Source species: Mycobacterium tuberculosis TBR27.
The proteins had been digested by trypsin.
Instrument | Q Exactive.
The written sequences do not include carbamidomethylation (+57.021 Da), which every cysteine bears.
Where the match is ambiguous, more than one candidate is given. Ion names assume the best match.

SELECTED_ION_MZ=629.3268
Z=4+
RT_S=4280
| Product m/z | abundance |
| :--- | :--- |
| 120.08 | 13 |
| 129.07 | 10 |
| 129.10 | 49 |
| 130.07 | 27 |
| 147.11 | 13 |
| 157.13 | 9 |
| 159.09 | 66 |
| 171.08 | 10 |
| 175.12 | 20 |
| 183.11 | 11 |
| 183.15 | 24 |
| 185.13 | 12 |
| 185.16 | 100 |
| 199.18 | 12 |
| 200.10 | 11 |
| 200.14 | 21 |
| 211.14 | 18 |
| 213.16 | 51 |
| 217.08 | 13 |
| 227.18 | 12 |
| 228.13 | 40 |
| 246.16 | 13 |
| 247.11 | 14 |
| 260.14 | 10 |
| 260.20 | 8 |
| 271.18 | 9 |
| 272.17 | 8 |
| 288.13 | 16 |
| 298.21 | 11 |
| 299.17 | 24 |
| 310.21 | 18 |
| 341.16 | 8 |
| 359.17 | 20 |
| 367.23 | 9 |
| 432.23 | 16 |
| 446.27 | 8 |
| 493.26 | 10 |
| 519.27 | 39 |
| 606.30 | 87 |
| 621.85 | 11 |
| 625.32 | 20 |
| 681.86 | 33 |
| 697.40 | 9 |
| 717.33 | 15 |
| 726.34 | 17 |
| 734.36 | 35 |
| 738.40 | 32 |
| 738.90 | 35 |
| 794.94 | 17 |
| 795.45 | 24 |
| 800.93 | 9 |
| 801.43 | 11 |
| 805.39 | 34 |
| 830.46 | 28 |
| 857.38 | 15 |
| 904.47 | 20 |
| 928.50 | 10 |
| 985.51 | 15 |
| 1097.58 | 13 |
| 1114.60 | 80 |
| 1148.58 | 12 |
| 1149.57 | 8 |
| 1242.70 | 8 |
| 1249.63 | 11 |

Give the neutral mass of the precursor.
2513.278 Da, i.e. (m/z − 1.00728) × 4.

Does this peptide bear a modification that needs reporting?
No.

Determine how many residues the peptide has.
Residue count: 23.

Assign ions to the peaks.
- 175.12: y1 +R
- 246.16: y2 +A
- 432.23: y3 +W
- 519.27: y4 +S
- 260.14: y4²⁺
- 606.30: y5 +S
- 734.36: y6 +Q
- 805.39: y7 +A
- 904.47: y8 +V
- 1114.60: y10 +PI
- 1242.70: y11 +K
- 621.85: y11²⁺
- 800.93: y14²⁺ +TWA
- 213.16: b2 +LV
- 717.33: y6-NH3
- 359.17: y6-NH3²⁺
- 1097.58: y10-NH3
- 185.16: a2
- 183.15: PI-CO internal
- 200.10: AQ internal
- 200.14: AK internal
- 211.14: PI internal
- 217.08: TD internal
- 288.13: TW internal
- 299.17: VAQ internal
- 310.21: PIV internal
- 159.09: imm. W
- 801.43: y14²⁺ M+1

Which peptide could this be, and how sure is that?
1) LVTDGGNWATWAKPIVAQSSWAR: 0.99

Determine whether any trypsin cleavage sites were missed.
None present.